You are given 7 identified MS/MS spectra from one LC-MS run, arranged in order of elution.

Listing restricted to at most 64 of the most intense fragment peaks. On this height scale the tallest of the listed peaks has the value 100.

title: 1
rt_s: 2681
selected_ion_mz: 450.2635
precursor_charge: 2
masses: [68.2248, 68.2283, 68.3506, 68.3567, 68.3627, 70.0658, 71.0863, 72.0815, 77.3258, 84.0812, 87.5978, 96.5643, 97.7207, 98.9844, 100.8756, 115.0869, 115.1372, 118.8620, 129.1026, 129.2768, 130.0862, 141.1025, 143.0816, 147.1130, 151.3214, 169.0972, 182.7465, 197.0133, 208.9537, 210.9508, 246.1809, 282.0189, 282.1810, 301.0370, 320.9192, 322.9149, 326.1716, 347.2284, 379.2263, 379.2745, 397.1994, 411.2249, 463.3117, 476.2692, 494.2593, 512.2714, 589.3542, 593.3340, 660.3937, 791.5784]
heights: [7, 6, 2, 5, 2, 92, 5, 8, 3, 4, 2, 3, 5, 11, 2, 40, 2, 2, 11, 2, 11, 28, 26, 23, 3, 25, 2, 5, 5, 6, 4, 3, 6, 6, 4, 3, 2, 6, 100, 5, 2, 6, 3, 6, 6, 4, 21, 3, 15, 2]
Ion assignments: y1+ +K = 147.1130, y2+ +V = 246.1809, y3+ +T = 347.2284, y4+ +E = 476.2692, y5+ +L = 589.3542, y6+ +A = 660.3937, y7++ +P = 379.2263, b2+ +AA = 143.0816, y1-H2O+ = 129.1026, y1-NH3+ = 130.0862, a2+ = 115.0869, int AP-CO = 141.1025, int AP = 169.0972, int PAL = 282.1810, int PALE = 411.2249, int PALET = 512.2714, imm P = 70.0658, imm V = 72.0815, imm K-NH3 = 84.0812
Sequence: AAPALETVK [99%]
Organism: Chlamydomonas reinhardtii | Order not shown by the fragments: none

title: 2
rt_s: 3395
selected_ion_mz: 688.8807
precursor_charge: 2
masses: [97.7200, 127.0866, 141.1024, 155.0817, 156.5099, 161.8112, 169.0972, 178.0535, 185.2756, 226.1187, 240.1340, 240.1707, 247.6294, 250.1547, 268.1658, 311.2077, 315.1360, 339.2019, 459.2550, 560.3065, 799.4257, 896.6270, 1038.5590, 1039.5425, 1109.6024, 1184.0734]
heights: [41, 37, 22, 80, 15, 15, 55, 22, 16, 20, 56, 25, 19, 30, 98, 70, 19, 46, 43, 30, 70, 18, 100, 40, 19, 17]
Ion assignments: y5+ = 459.2550, y6+ +T = 560.3065, y9+ +PAA = 799.4257, y12+ +PAA = 1038.5590, y13+ +A = 1109.6024, b2+ +GP = 155.0817, b3+ +L = 268.1658, b4+ +A = 339.2019, b3-H2O+ = 250.1547, a2+ = 127.0866, a3+ = 240.1707, a4+ = 311.2077, int AP-CO = 141.1024, int AP = 169.0972, int PAG = 226.1187, int APA = 240.1340
Sequence: GPLAPAAPAATPAGSK [90%]
Organism: Chlamydomonas reinhardtii | Order not shown by the fragments: G1-P2, P5-A7, P8-A10, P12-K16

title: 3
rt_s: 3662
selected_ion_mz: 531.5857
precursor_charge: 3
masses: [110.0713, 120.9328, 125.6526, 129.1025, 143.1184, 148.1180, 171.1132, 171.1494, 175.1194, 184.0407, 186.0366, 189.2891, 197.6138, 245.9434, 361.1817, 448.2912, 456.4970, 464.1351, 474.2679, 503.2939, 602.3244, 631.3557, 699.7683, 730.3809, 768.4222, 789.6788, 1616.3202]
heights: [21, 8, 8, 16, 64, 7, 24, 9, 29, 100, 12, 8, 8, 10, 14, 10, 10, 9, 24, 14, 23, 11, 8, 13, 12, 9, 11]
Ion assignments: y1+ +R = 175.1194, y3+ +AD = 361.1817, y4+ +L = 474.2679, y6+ +GA = 602.3244, y8+ +GA = 730.3809, imm H = 110.0713
Sequence: SGHTHDLDGAGALADR [90%]
Organism: Chlamydomonas reinhardtii | Order not shown by the fragments: S1-D8, G9-A10, G11-A12, A14-D15

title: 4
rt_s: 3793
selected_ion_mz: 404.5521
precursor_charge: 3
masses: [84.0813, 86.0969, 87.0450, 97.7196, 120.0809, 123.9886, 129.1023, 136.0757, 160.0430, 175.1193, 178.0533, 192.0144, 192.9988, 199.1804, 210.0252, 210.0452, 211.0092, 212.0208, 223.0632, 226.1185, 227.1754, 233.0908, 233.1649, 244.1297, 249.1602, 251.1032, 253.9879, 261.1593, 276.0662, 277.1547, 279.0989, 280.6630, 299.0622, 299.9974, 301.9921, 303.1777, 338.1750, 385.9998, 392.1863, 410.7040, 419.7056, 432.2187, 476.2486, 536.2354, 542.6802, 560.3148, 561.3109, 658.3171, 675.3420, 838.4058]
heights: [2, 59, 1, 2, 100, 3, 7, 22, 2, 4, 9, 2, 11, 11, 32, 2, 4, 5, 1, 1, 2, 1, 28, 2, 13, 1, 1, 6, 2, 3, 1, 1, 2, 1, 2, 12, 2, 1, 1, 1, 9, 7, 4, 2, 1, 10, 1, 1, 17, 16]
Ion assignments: y1+ +R = 175.1193, y2+ +Q = 303.1777, y3+ +E = 432.2187, y4+ +K = 560.3148, y4++ = 280.6630, y5+ +D = 675.3420, y5++ = 338.1750, y6+ +Y = 838.4058, y6++ = 419.7056, y7++ +I = 476.2486, b2+ +FL = 261.1593, y5-NH3+ = 658.3171, y6-H2O++ = 410.7040, a2+ = 233.1649, int LI-CO = 199.1804, int LI = 227.1754, int DK = 244.1297, int IY-CO = 249.1602, int YD-CO = 251.1032, int IY = 277.1547, int YD = 279.0989, int YDKE = 536.2354, imm K-NH3 = 84.0813, imm L/I = 86.0969, imm F = 120.0809, imm Y = 136.0757
Sequence: FLIYDKEQR [99%]
Organism: Chlamydomonas reinhardtii | Order not shown by the fragments: F1-L2

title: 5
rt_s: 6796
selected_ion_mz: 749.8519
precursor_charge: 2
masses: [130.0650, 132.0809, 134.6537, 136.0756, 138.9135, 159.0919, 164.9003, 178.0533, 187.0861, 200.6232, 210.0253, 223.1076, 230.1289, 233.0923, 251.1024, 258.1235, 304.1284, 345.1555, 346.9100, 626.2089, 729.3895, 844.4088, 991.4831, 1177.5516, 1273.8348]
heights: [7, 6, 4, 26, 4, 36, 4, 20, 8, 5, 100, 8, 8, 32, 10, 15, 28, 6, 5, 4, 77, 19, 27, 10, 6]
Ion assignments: y6+ = 729.3895, y7+ +D = 844.4088, y8+ +F = 991.4831, y9+ +W = 1177.5516, b2+ +YS = 251.1024, b2-H2O+ = 233.0923, b3-H2O+ = 304.1284, a2+ = 223.1076, int AW-CO = 230.1289, int AW = 258.1235, int SAW = 345.1555, imm Y = 136.0756, imm W = 159.0919
Sequence: YSAWFDPEQVTR [90%]
Organism: Chlamydomonas reinhardtii | Order not shown by the fragments: Y1-S2, P7-R12

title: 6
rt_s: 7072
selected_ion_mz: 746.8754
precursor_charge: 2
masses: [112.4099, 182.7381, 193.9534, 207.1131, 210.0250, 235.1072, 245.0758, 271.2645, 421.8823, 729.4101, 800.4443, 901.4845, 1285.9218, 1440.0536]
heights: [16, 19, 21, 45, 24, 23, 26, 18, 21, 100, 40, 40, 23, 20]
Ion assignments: y6+ = 729.4101, y7+ +A = 800.4443, y8+ +T = 901.4845, b2+ +SF = 235.1072, a2+ = 207.1131, int ED = 245.0758
Sequence: SFEDLTAPVPNFR [90%]
Order not shown by the fragments: S1-F2, E3-L5, P8-R13

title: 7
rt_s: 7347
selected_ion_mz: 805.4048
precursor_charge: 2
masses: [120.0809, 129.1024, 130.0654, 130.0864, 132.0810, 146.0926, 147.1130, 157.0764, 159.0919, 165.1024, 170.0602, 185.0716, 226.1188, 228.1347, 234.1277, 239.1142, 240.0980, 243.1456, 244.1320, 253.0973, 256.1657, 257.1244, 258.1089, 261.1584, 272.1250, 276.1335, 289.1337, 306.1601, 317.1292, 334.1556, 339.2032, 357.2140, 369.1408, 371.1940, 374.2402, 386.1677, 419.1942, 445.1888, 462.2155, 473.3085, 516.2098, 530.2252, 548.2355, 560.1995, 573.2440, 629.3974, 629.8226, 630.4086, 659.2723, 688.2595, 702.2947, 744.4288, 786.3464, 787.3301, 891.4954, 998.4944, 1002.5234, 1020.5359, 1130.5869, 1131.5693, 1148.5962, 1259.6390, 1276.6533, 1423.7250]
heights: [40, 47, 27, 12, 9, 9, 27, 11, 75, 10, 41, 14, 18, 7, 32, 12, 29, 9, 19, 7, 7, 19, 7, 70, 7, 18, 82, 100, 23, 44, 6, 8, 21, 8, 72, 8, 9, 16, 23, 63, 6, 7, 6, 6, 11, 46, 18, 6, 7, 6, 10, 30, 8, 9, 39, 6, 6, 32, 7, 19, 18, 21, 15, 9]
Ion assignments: y1+ +K = 147.1130, y2+ +N = 261.1584, y3+ +L = 374.2402, y4+ +V = 473.3085, y6+ +GV = 629.3974, y7+ +D = 744.4288, y8+ +F = 891.4954, y9+ +E = 1020.5359, y10+ +Q = 1148.5962, y11+ +Q = 1276.6533, y12+ +F = 1423.7250, b2+ +WF = 334.1556, b3+ +Q = 462.2155, y1-H2O+ = 129.1024, y1-NH3+ = 130.0864, y2-H2O+ = 243.1456, y2-NH3+ = 244.1320, y3-NH3+ = 357.2140, y9-H2O+ = 1002.5234, y10-H2O+ = 1130.5869, y10-NH3+ = 1131.5693, y11-NH3+ = 1259.6390, y11-H2O++ = 629.8226, b3-NH3+ = 445.1888, b4-NH3+ = 573.2440, b5-NH3+ = 702.2947, a2+ = 306.1601, int LN = 228.1347, int QE-H2O = 240.0980, int GVV = 256.1657, int QQ = 257.1244, int QE = 258.1089, int DGV = 272.1250, int FQ = 276.1335, int DGVV = 371.1940, int QQE = 386.1677, int FDGV = 419.1942, imm F = 120.0809, imm W = 159.0919
Sequence: WFQQEFDGVVLNK [99%]
Order not shown by the fragments: G8-V9

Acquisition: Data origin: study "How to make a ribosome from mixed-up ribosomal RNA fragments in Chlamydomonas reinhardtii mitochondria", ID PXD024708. Species: Chlamydomonas reinhardtii. Protein cleavage by trypsin. Recorded on Q Exactive.